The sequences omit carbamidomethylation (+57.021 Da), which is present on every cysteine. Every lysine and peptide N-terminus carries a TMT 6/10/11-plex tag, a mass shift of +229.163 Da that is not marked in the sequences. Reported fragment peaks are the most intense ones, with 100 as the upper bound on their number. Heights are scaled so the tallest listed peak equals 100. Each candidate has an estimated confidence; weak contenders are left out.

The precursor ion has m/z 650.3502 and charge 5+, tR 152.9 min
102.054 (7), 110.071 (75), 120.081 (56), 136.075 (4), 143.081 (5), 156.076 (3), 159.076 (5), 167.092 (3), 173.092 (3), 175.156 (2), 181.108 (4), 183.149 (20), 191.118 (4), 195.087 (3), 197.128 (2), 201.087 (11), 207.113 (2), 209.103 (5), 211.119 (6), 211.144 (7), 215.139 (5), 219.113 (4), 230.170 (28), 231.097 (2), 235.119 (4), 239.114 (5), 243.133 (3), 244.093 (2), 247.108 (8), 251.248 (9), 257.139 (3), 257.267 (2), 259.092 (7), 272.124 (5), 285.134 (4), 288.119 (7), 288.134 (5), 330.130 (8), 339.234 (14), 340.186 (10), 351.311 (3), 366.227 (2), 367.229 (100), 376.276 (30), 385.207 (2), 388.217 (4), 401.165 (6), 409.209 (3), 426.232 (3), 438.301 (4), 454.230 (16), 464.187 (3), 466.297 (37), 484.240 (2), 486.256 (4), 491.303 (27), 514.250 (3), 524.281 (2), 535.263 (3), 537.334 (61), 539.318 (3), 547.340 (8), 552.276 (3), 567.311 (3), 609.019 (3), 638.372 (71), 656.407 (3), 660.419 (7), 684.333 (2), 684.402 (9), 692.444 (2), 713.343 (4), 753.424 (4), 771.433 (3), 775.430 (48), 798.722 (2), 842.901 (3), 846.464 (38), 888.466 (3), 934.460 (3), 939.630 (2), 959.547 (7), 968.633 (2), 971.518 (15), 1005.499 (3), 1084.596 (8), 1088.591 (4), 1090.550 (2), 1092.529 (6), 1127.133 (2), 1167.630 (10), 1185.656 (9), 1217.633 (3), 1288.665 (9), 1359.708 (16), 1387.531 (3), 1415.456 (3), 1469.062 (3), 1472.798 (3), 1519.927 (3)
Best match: HVAFSAELTHPIENIAAEEIAHFDK - 99%
Modifications: only the fixed ones
Molecular formula: C142[13C]8H229N35[15N]2O43
Calculated monoisotopic mass: 3246.7079 Da
Error: +2.1 ppm
Bonds covered: 19 of 24
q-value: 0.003
Observed mass: 3246.715 Da
Residues the ladder does not order: A6-E7, H10-N14
Fragment matches: 102.054 (Imm-E), 110.071 (Imm-H), 120.081 (Imm-F), 143.081 (internal AA), 159.076 (internal SA), 173.092 (internal AE-CO), 181.108 (internal AH-CO), 183.149 (internal PI-CO), 191.118 (internal AF-CO), 197.128 (internal LT-H2O), 201.087 (internal AE), 209.103 (internal AH), 211.119 (internal TH-CO), 211.144 (internal PI), 215.139 (internal LT), 219.113 (internal AF), 230.170 (whole tag), 231.097 (internal EE-CO), 235.119 (internal HP), 239.114 (internal TH), 243.133 (internal EL), 244.093 (internal EN), 257.139 (internal HF-CO), 259.092 (internal EE), 272.124 (internal AAE), 285.134 (internal HF), 288.119 (internal SAE), 330.130 (internal AEE), 339.234 (a1), 340.186 (internal PIE), 367.229 (b1), 376.276 (y1), 385.207 (internal IAAE), 388.217 (y4^2), 401.165 (internal AAEE), 438.301 (a2), 454.230 (internal PIEN), 466.297 (b2), 486.256 (b7^2), 491.303 (y2), 537.334 (b3), 567.311 (internal PIENI), 638.372 (y3), 656.407 (a4), 684.402 (b4), 753.424 (b5-H2O), 771.433 (b5), 775.430 (y4), 846.464 (y5), 888.466 (b14^2), 959.547 (y6), 971.518 (b7), 1084.596 (b8), 1088.591 (y7), 1167.630 (b9-H2O), 1185.656 (b9), 1217.633 (y8), 1288.665 (y9), 1359.708 (y10), 1472.798 (y11)

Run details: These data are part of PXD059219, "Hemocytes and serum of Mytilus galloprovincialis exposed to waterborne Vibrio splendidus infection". The sample analysed here came from Mytilus galloprovincialis. Cleavage enzyme: trypsin. The data come from LTQ Orbitrap Elite.